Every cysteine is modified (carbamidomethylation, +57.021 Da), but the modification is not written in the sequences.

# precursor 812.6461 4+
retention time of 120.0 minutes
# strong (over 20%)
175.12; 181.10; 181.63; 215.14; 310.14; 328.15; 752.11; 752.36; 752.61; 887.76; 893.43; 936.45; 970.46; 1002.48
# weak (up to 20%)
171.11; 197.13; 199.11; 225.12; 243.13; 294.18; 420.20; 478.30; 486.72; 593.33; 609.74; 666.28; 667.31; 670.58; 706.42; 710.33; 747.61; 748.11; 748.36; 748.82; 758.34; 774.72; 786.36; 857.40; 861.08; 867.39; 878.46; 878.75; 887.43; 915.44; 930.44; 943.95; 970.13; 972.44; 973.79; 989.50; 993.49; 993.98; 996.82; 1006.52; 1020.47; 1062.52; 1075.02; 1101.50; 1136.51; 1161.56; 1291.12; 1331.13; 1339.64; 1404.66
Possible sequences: not identified
Precursor neutral mass: 3246.555 Da

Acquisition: The analysed material came from Cricetulus griseus. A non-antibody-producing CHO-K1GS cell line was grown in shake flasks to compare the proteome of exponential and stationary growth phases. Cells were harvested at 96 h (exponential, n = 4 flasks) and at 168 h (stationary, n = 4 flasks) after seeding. The protease used was trypsin. Note that the data were acquired on Orbitrap Eclipse with HCD fragmentation.